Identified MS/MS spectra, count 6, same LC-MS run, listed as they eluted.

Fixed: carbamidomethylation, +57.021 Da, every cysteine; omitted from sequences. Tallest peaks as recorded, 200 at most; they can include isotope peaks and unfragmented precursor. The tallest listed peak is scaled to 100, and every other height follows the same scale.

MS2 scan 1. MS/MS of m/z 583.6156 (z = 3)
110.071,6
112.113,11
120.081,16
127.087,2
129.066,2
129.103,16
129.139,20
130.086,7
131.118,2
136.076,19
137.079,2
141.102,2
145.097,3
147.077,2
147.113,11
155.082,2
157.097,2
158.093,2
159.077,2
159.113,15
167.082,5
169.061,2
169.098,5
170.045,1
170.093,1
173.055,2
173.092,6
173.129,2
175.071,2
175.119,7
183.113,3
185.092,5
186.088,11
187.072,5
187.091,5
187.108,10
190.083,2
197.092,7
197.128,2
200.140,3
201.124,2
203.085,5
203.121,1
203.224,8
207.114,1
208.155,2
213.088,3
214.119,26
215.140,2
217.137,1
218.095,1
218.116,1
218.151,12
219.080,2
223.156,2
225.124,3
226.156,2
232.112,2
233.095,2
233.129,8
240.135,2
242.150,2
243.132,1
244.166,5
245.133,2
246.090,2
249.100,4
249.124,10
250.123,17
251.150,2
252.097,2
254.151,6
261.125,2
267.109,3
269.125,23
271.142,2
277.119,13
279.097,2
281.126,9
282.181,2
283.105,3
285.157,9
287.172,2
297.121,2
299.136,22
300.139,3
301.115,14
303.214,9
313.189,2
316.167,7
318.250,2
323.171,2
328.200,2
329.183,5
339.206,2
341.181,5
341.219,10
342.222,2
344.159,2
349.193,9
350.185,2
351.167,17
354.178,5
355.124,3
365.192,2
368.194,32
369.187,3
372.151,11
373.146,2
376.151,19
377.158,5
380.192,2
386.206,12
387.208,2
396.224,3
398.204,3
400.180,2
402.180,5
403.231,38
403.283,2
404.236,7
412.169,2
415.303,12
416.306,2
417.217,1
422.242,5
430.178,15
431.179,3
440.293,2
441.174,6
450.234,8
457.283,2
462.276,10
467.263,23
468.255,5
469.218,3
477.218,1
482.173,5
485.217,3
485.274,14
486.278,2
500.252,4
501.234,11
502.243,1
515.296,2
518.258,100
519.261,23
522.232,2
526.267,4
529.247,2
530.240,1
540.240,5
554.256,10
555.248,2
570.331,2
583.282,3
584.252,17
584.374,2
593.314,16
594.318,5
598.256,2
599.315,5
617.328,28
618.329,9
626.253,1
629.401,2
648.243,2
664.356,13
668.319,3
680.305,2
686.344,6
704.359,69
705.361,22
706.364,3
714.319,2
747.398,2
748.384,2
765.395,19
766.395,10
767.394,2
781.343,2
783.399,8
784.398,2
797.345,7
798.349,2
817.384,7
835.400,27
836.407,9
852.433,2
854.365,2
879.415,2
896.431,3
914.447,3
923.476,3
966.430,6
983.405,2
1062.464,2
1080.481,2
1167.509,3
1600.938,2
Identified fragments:
ion	m/z
y_1+ +K	147.113
y_2+ +A	218.151
y_4+ +GQ	403.231
y_5+ +N[+0.9840]	518.258
y_6+ +V	617.328
y_7+ +S	704.359
y_8+ +M	835.400
y_10+ +NM	1080.481
y_11+ +S	1167.509
b_2+ +VN	214.119
b_3+ +A	285.157
b_4+ +T	386.206
b_5+ +V	485.274
b_8+ +PSN	783.399
b_9+ +M	914.447
y_1-H2O+	129.103
y_1-NH3+	130.086
y_2-H2O+	200.140
y_2-NH3+	201.124
y_3-H2O+	328.200
y_3-NH3+	329.183
y_5-NH3+	501.234
y_7-H2O+	686.344
y_8-H2O+	817.384
y_10-H2O+	1062.464
b_2-NH3+	197.092
b_4-H2O+	368.194
b_5-H2O+	467.263
b_8-H2O+	765.395
b_9-H2O+	896.431
internal AT-CO	145.097
internal AT-H2O	155.082
internal PS-CO	157.097
internal NA-CO	158.093
internal SV-CO	159.113
internal PS-H2O	167.082
internal SV-H2O	169.098
internal N[+0.9840]G	173.055
internal AT	173.092
internal PS	185.092
internal NA	186.088
internal SV	187.108
internal VP	197.128
internal NM-CO	218.095
internal MS	219.080
internal NM	246.090
internal PSN-H2O	281.126
internal PSN	299.136
internal N[+0.9840]GQ	301.115
internal N[+0.9840]GQA	372.151
internal VPSN	398.204
internal VN[+0.9840]GQ	400.180
internal PSNM	430.178
internal PSN iso1	300.139
b_4+ iso1	387.208
y_4+ iso1	404.236
internal PSNM iso1	431.179
b_5+ iso1	486.278
y_5+ iso1	519.261
y_6+ iso1	618.329
y_7+ iso1	705.361
y_7+ iso2	706.364
b_8-H2O+ iso1	766.395
b_8-H2O+ iso2	767.394
b_8+ iso1	784.398
y_8+ iso1	836.407
Likeliest peptide: VNATVPSNMMSVN[+0.9840]GQAK [high]
Calculated monoisotopic mass: 1747.8233 Da
Error: +1.0 ppm
Residues whose order the peaks leave open: V1-N2, G14-Q15

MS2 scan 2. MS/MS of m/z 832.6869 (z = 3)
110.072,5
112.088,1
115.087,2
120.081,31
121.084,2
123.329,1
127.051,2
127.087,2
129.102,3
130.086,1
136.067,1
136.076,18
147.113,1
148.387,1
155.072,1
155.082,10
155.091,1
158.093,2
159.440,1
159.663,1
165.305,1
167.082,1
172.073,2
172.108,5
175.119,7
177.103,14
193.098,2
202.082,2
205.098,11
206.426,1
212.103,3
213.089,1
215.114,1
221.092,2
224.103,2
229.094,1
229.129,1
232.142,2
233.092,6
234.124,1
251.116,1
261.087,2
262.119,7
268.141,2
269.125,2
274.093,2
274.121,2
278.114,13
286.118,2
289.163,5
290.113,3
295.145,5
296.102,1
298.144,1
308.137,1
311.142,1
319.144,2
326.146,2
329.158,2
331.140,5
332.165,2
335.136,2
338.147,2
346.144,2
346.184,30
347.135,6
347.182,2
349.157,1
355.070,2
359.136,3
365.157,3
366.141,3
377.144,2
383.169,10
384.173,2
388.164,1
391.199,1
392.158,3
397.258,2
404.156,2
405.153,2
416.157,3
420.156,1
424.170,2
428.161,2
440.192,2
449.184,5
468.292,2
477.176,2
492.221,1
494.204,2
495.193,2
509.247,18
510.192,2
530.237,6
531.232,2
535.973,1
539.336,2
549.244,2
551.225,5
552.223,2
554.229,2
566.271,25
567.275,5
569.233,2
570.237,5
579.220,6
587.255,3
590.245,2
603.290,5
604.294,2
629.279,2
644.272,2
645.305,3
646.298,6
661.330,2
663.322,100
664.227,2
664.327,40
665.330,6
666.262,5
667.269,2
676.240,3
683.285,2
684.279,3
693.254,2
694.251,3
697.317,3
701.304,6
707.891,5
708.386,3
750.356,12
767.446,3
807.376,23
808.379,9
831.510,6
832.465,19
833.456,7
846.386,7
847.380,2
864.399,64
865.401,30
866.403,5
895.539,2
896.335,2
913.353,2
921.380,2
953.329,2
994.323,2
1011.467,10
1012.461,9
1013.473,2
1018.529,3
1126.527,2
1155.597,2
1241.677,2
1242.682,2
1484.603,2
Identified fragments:
ion	m/z
y_1+ +R	175.119
y_2+ +G	232.142
y_3+ +G	289.163
y_4+ +G	346.184
y_5+ +Y	509.247
y_6+ +G	566.271
y_7+ +P	663.322
y_7++	332.165
y_8+ +S	750.356
y_9+ +G	807.376
y_10+ +G	864.399
y_11+ +F	1011.467
y_16++	697.317
b_2+ +GF	205.098
b_3+ +G	262.119
b_4+ +D	377.144
y_1-NH3+	158.093
y_2-NH3+	215.114
y_4-NH3+	329.158
y_5-NH3+	492.221
y_6-NH3+	549.244
y_7-NH3+	646.298
y_10-H2O+	846.386
b_4-H2O+	359.136
b_5-H2O+	416.157
b_6-H2O+	579.220
b_7-NH3+	694.251
b_9-H2O+	913.353
a_2+	177.103
a_3+	234.124
internal GP-CO	127.087
internal GP	155.082
internal NG	172.073
internal GY-CO	193.098
internal GGS	202.082
internal GGP	212.103
internal GY	221.092
internal GGN	229.094
internal GGGP	269.125
internal YN	278.114
internal GGGN	286.118
internal GYN	335.136
internal PGGGN	383.169
internal GYNG	392.158
internal PGGGNF	530.237
imm R-NH3	112.088
imm F	120.081
imm Y	136.076
imm F iso1	121.084
internal PGGGN iso1	384.173
y_6+ iso1	567.275
y_7+ iso1	664.327
y_7+ iso2	665.330
y_9+ iso1	808.379
y_10+ iso1	865.401
y_10+ iso2	866.403
Likeliest peptide: GFGDGYNGYGGGPGGGNFGGSPGYGGGR as its M+1 isotope [fairly high]
Calculated monoisotopic mass: 2494.0323 Da
Residues whose order the peaks leave open: G1-F2, G5-G12, P13-N17

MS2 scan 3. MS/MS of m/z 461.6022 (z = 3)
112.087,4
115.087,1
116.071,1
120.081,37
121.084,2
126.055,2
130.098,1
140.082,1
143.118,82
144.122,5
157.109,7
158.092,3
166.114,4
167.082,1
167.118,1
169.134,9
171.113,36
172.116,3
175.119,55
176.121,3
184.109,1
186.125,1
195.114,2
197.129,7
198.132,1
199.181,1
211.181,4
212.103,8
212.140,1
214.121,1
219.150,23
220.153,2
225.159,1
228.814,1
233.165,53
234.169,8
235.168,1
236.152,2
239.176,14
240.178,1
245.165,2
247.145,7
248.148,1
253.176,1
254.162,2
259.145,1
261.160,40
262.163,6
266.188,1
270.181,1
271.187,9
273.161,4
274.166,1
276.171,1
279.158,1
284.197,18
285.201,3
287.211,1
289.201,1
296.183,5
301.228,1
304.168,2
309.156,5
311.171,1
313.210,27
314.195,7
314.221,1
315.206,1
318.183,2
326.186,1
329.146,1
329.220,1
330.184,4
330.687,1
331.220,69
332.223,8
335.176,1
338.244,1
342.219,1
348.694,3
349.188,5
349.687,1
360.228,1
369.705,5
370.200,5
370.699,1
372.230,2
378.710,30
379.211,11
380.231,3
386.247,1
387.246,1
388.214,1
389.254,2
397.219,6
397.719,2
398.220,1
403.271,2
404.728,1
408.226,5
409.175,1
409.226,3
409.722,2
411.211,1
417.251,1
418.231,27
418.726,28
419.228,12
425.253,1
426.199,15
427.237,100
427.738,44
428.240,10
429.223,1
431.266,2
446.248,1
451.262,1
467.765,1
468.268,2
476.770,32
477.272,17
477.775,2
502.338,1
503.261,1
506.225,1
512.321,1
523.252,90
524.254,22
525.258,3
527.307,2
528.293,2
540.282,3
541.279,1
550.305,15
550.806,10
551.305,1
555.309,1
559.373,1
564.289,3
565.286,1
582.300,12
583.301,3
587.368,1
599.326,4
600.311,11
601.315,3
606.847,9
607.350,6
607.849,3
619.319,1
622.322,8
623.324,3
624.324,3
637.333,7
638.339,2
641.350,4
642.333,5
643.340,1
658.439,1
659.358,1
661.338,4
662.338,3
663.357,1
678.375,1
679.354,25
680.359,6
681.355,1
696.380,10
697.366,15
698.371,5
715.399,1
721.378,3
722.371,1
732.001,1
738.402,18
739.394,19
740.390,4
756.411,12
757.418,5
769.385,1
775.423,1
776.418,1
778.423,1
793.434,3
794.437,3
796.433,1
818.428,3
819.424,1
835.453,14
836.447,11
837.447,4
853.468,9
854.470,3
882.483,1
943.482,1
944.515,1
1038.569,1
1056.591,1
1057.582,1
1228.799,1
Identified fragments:
ion	m/z
y_1+ +R	175.119
y_2+ +R	331.220
y_2++	166.114
y_3+ +D	446.248
y_4++ +V	273.161
y_5+ +N	659.358
y_5++	330.184
y_6+ +P	756.411
y_6++	378.710
y_7+ +P	853.468
y_7++	427.237
y_8++ +V	476.770
y_9++ +F	550.305
y_10++ +L	606.847
b_2+ +GL	171.113
b_3+ +L	284.197
b_4+ +F	431.266
y_1-H2O+	157.109
y_1-NH3+	158.092
y_2-H2O+	313.210
y_2-NH3+	314.195
y_3-H2O+	428.240
y_3-NH3+	429.223
y_4-H2O+	527.307
y_4-NH3+	528.293
y_5-H2O+	641.350
y_5-NH3+	642.333
y_6-H2O+	738.402
y_6-H2O++	369.705
y_6-NH3++	370.200
y_7-H2O+	835.453
y_7-H2O++	418.231
y_7-NH3++	418.726
y_8-H2O++	467.765
b_3-H2O+	266.188
b_5-H2O+	512.321
a_2+	143.118
a_4+	403.271
internal PP-CO	167.118
internal VP-CO	169.134
internal PN-CO	184.109
internal NV-CO	186.125
internal PP	195.114
internal VP	197.129
internal PN	212.103
internal NV	214.121
internal FV-CO	219.150
internal LF-CO	233.165
internal FV	247.145
internal LF	261.160
internal PPN	309.156
internal PNV	311.171
internal NVD	329.146
internal LFV	360.228
internal VPPN	408.226
internal PNVD	426.199
internal PPNVD	523.252
internal PNVDR	582.300
internal PPNVDR	679.354
imm R-NH3	112.087
imm F	120.081
imm F iso1	121.084
a_2+ iso1	144.122
b_2+ iso1	172.116
y_1+ iso1	176.121
internal VP iso1	198.132
internal FV-CO iso1	220.153
internal LF-CO iso1	234.169
internal FV iso1	248.148
internal LF iso1	262.163
b_3+ iso1	285.201
y_5++ iso1	330.687
y_2+ iso1	332.223
y_6-NH3++ iso1	370.699
y_6++ iso1	379.211
internal VPPN iso1	409.226
y_7-NH3++ iso1	419.228
y_7++ iso1	427.738
y_8++ iso1	477.272
y_8++ iso2	477.775
internal PPNVD iso1	524.254
internal PPNVD iso2	525.258
y_9++ iso1	550.806
y_9++ iso2	551.305
internal PNVDR iso1	583.301
y_10++ iso1	607.350
y_10++ iso2	607.849
y_5-NH3+ iso1	643.340
internal PPNVDR iso1	680.359
y_6+ iso1	757.418
y_7+ iso1	854.470
Likeliest peptide: GLLFVPPNVDRR [high]
Calculated monoisotopic mass: 1381.7830 Da
Error: +1.3 ppm
Residues whose order the peaks leave open: G1-L2

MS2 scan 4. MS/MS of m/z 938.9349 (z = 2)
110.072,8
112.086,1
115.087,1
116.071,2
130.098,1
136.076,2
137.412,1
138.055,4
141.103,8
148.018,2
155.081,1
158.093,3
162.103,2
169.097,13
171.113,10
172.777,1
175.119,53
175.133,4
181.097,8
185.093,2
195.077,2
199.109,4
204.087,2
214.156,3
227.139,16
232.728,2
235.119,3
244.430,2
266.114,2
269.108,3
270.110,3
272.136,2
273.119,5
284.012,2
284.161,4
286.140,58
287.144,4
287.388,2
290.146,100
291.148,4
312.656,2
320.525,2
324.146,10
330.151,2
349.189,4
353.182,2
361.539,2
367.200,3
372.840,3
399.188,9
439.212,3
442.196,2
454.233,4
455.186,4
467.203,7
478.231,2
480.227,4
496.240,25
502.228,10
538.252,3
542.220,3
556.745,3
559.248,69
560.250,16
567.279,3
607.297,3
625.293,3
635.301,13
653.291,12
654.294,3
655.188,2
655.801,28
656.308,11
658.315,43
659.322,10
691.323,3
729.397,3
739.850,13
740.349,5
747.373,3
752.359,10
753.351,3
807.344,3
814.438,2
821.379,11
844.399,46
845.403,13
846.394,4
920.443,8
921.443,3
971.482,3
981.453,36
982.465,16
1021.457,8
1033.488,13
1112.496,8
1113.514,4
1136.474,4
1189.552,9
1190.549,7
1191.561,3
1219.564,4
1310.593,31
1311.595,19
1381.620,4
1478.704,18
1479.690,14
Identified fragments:
ion	m/z
y_1+ +R	175.119
y_2+ +D	290.146
y_4+ +PD	502.228
y_5+ +G	559.248
y_6+ +V	658.315
y_7+ +W	844.399
y_8+ +H	981.453
y_9+ +M	1112.496
y_9++	556.745
y_11+ +PT	1310.593
y_11++	655.801
y_12+ +A	1381.620
y_12++	691.323
y_13+ +P	1478.704
y_13++	739.850
b_2+ +[+42.0106]-AL	227.139
b_3+ +G	284.161
b_4+ +D	399.188
b_5+ +P	496.240
b_6+ +A	567.279
b_10+	1033.488
b_11+ +W	1219.564
y_1-NH3+	158.093
y_2-H2O+	272.136
y_2-NH3+	273.119
y_5-NH3+	542.220
b_5-H2O+	478.231
b_8-H2O+	747.373
a_11+	1191.561
internal PA-CO	141.103
internal GP	155.081
internal PA	169.097
internal LG	171.113
internal PT-H2O	181.097
internal PT	199.109
internal MH	269.108
internal GDP	270.110
internal LGD	286.140
internal HW	324.146
internal PTM	330.151
internal PAPT	367.200
internal MHW	455.186
internal PAPTMH	635.301
internal PTMHW	653.291
internal PTMHWV	752.359
imm H	110.072
imm R-NH3	112.086
internal LGD iso1	287.144
y_2+ iso1	291.148
y_5+ iso1	560.250
internal PTMHW iso1	654.294
y_11++ iso1	656.308
y_6+ iso1	659.322
y_13++ iso1	740.349
y_7+ iso1	845.403
y_11+ iso1	1311.595
Likeliest peptide: [+42.0106]-ALGDPAPTMHWVGPDDR [high]
Calculated monoisotopic mass: 1875.8574 Da
Error: -1.1 ppm
Residues whose order the peaks leave open: A1-L2, P7-T8, P14-D15

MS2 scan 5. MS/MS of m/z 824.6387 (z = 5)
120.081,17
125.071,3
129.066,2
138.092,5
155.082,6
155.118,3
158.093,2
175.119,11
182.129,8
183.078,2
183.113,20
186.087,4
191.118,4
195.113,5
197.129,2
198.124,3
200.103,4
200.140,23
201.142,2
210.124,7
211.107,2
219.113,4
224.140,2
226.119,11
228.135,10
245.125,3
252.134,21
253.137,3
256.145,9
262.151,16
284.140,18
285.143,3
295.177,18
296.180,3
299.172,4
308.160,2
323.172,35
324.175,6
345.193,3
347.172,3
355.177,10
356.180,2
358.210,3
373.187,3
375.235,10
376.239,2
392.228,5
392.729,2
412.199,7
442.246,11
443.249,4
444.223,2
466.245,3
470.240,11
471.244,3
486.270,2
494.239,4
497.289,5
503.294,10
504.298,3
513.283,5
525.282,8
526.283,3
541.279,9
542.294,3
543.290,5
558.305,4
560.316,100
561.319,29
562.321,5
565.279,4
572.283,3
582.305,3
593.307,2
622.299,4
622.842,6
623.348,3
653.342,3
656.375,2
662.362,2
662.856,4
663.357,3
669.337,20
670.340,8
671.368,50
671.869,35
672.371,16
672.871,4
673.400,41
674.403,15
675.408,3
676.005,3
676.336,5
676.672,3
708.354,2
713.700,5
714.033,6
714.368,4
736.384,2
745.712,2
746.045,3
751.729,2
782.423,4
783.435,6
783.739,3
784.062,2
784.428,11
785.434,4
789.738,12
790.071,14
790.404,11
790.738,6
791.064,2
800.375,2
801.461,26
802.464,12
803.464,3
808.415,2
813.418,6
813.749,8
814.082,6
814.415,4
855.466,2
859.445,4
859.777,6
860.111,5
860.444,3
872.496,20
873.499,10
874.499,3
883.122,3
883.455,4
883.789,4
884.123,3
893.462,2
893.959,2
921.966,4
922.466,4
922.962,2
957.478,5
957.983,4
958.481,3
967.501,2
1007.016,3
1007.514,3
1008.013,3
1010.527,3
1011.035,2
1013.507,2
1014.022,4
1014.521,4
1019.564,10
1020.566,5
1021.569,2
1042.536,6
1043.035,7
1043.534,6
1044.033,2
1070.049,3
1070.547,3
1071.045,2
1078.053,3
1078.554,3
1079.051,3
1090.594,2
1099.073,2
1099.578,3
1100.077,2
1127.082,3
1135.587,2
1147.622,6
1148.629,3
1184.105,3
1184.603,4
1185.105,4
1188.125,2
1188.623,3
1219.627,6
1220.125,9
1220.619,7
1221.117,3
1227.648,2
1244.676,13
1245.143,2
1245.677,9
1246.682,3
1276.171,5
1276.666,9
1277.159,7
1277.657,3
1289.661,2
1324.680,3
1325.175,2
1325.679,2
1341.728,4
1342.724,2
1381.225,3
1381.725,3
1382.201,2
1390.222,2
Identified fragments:
ion	m/z
y_1+ +R	175.119
y_2+ +S	262.151
y_3+ +L	375.235
y_4+ +Q	503.294
y_5+ +G	560.316
y_6+ +L	673.400
y_7+ +Q	801.461
y_8+ +A	872.496
y_9+ +F	1019.564
y_10+ +A	1090.594
y_11+ +G	1147.622
y_12+ +P	1244.676
y_12++	622.842
y_13+ +P	1341.728
y_13++	671.368
b_2+ +QV	228.135
b_5+ +PWA	582.305
b_20++	1070.049
b_20+++	713.700
b_29+++	1010.527
y_1-NH3+	158.093
y_2-NH3+	245.125
y_3-NH3+	358.210
y_4-NH3+	486.270
y_5-NH3+	543.290
y_6-NH3+	656.375
y_7-NH3+	784.428
y_7-H2O++	392.228
y_8-NH3+	855.466
y_12-NH3+	1227.648
y_13-H2O++	662.362
y_13-NH3++	662.856
b_2-H2O+	210.124
b_2-NH3+	211.107
b_3-NH3+	308.160
b_4-NH3+	494.239
b_5-NH3+	565.279
b_6-NH3+	622.299
b_26-NH3++	1381.225
a_2+	200.140
internal AG	129.066
internal PG	155.082
internal GQ	186.087
internal AF-CO	191.118
internal PP	195.113
internal VP	197.129
internal AQ	200.103
internal AF	219.113
internal PGA	226.119
internal PPG	252.134
internal PW-CO	256.145
internal PW	284.140
internal QLG	299.172
internal PPGA	323.172
internal FAQ	347.172
internal PWA	355.177
internal PGAF	373.187
internal PWAG	412.199
internal PGAFA	444.223
internal PPGAF	470.240
internal PWAGI	525.282
internal PPGAFA	541.279
internal PGAFAQ	572.283
imm F	120.081
a_2+ iso1	201.142
internal PPG iso1	253.137
internal PW iso1	285.143
internal PPGA iso1	324.175
internal PWA iso1	356.180
y_3+ iso1	376.239
y_7-H2O++ iso1	392.729
internal PPGAF iso1	471.244
y_4+ iso1	504.298
internal PWAGI iso1	526.283
y_5+ iso1	561.319
y_5+ iso2	562.321
y_12++ iso1	623.348
y_13-NH3++ iso1	663.357
y_13++ iso1	671.869
y_13++ iso2	672.371
y_13++ iso3	672.871
y_6+ iso1	674.403
y_6+ iso2	675.408
b_20+++ iso1	714.033
b_20+++ iso2	714.368
y_7-NH3+ iso1	785.434
y_7+ iso1	802.464
y_7+ iso2	803.464
y_8+ iso1	873.499
y_8+ iso2	874.499
y_9+ iso1	1020.566
y_9+ iso2	1021.569
b_20++ iso1	1070.547
b_20++ iso2	1071.045
y_11+ iso1	1148.629
y_12+ iso1	1245.677
y_12+ iso2	1246.682
y_13+ iso1	1342.724
b_26-NH3++ iso1	1381.725
Likeliest peptide: QVPWAGIGAM[+15.9949]PALHTLNLDHNLIDALPPGAFAQLGQLSR [fairly high]
Calculated monoisotopic mass: 4118.1524 Da
Error: +1.1 ppm
Residues whose order the peaks leave open: Q1-V2, P3-A5, G6-H20, N21-L26

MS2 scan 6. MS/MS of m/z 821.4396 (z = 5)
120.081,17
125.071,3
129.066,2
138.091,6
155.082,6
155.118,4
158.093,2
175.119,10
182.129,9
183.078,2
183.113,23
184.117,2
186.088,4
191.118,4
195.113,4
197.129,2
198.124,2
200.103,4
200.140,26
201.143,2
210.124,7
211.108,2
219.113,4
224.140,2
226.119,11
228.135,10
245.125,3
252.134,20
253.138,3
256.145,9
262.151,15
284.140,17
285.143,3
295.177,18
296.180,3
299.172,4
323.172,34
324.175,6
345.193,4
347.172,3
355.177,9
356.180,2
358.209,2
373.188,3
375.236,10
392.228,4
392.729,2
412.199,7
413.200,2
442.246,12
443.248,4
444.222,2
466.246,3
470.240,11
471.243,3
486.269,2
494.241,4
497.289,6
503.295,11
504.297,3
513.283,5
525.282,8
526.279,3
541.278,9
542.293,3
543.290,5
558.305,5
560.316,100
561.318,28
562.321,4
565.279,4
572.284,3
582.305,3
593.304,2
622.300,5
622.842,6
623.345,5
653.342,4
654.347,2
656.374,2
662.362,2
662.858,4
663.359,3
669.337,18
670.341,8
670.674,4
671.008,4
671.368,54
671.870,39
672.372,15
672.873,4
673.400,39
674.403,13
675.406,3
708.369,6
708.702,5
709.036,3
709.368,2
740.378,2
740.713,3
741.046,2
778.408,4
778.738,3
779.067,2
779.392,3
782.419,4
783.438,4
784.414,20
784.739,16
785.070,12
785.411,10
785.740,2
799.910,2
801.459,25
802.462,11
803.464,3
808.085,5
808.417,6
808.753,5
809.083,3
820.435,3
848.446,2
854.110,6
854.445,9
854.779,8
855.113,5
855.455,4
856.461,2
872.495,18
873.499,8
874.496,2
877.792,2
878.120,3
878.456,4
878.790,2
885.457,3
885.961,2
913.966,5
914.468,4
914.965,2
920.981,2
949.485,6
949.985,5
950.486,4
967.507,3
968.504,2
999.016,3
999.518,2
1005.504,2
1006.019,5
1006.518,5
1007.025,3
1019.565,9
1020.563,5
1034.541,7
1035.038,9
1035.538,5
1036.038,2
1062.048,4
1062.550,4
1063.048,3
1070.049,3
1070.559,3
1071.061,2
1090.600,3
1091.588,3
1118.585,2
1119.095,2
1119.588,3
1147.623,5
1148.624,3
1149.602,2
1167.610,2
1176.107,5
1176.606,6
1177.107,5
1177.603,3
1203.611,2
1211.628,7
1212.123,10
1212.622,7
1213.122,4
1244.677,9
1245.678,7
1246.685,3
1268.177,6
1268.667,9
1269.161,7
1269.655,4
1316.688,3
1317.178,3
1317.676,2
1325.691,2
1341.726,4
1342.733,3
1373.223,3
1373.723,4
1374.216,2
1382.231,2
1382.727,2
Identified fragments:
ion	m/z
y_1+ +R	175.119
y_2+ +S	262.151
y_3+ +L	375.236
y_4+ +Q	503.295
y_5+ +G	560.316
y_6+ +L	673.400
y_7+ +Q	801.459
y_8+ +A	872.495
y_9+ +F	1019.565
y_10+ +A	1090.600
y_11+ +G	1147.623
y_12+ +P	1244.677
y_12++	622.842
y_13+ +P	1341.726
y_13++	671.368
b_2+ +QV	228.135
b_5+ +PWA	582.305
b_20++	1062.048
b_20+++	708.369
y_1-NH3+	158.093
y_2-NH3+	245.125
y_3-NH3+	358.209
y_4-NH3+	486.269
y_5-NH3+	543.290
y_6-NH3+	656.374
y_7-H2O++	392.228
y_13-H2O++	662.362
y_13-NH3++	662.858
b_2-H2O+	210.124
b_2-NH3+	211.108
b_4-NH3+	494.241
b_5-NH3+	565.279
b_6-NH3+	622.300
b_26-NH3++	1373.223
a_2+	200.140
internal AG	129.066
internal PG	155.082
internal GQ	186.088
internal AF-CO	191.118
internal PP	195.113
internal VP	197.129
internal AQ	200.103
internal AF	219.113
internal PGA	226.119
internal PPG	252.134
internal PW-CO	256.145
internal PW	284.140
internal QLG	299.172
internal PPGA	323.172
internal FAQ	347.172
internal PWA	355.177
internal PGAF	373.188
internal PWAG	412.199
internal PGAFA	444.222
internal PPGAF	470.240
internal PWAGI	525.282
internal PPGAFA	541.278
internal PGAFAQ	572.284
imm F	120.081
a_2+ iso1	201.143
internal PPG iso1	253.138
internal PW iso1	285.143
internal PPGA iso1	324.175
internal PWA iso1	356.180
y_7-H2O++ iso1	392.729
internal PWAG iso1	413.200
internal PPGAF iso1	471.243
y_4+ iso1	504.297
y_5+ iso1	561.318
y_5+ iso2	562.321
y_12++ iso1	623.345
y_13-NH3++ iso1	663.359
y_13++ iso1	671.870
y_13++ iso2	672.372
y_13++ iso3	672.873
y_6+ iso1	674.403
y_6+ iso2	675.406
b_20+++ iso1	708.702
b_20+++ iso2	709.036
b_20+++ iso3	709.368
y_7+ iso1	802.462
y_7+ iso2	803.464
y_8+ iso1	873.499
y_8+ iso2	874.496
y_9+ iso1	1020.563
b_20++ iso1	1062.550
b_20++ iso2	1063.048
y_11+ iso1	1148.624
y_12+ iso1	1245.678
y_12+ iso2	1246.685
y_13+ iso1	1342.733
b_26-NH3++ iso1	1373.723
b_26-NH3++ iso2	1374.216
Likeliest peptide: QVPWAGIGAMPALHTLNLDHNLIDALPPGAFAQLGQLSR [fairly high]
Calculated monoisotopic mass: 4102.1575 Da
Error: +1.0 ppm
Residues whose order the peaks leave open: Q1-V2, P3-A5, G6-H20, N21-L26

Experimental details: The specimen is from Homo sapiens. Peptides were produced with trypsin as the protease. Fragmentation technique: HCD.